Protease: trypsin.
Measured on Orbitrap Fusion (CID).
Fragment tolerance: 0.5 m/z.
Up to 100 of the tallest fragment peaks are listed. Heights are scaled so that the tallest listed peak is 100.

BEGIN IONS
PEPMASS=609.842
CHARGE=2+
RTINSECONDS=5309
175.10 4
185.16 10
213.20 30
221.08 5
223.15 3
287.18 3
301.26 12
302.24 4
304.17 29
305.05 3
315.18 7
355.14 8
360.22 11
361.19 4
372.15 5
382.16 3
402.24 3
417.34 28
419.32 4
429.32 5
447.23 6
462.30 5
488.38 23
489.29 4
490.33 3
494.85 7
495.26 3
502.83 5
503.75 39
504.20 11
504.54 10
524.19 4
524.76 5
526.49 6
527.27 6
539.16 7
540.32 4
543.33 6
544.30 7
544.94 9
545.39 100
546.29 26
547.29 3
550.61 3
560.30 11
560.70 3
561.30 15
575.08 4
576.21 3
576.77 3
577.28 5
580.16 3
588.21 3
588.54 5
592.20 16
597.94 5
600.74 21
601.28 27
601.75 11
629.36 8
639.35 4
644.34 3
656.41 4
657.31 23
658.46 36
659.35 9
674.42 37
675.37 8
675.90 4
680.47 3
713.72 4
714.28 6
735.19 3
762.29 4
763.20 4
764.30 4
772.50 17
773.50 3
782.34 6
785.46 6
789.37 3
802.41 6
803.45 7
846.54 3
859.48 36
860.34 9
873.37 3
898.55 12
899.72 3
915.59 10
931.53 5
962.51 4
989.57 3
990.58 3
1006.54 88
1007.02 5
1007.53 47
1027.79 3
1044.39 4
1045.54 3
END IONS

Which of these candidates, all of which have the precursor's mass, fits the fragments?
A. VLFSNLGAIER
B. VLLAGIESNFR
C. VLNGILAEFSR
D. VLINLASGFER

(A)

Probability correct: 0.99
Peak assignments:
| m/z | ion |
|---|---|
| 175.10 | y1 |
| 185.16 | a2 |
| 213.20 | b2 |
| 287.18 | y2-NH3 |
| 304.17 | y2 |
| 360.22 | b3 |
| 417.34 | y3 |
| 419.32 | a4 |
| 429.32 | b4-H2O |
| 447.23 | b4 |
| 488.38 | y4 |
| 489.29 | y4 M+1 |
| 503.75 | y9++ |
| 543.33 | b5-H2O |
| 544.30 | b5-NH3 |
| 545.39 | y5 |
| 546.29 | y5 M+1 |
| 560.30 | y10++ |
| 561.30 | b5 |
| 600.74 | precursor-H2O++ |
| 656.41 | b6-H2O |
| 657.31 | b6-NH3 |
| 658.46 | y6 |
| 659.35 | y6 M+1 |
| 674.42 | b6 |
| 675.37 | b6 M+1 |
| 772.50 | y7 |
| 773.50 | y7 M+1 |
| 785.46 | b8-NH3 |
| 802.41 | b8 |
| 859.48 | y8 |
| 860.34 | y8 M+1 |
| 898.55 | b9-NH3 |
| 899.72 | b9-NH3 M+1 |
| 915.59 | b9 |
| 989.57 | y9-NH3 |
| 1006.54 | y9 |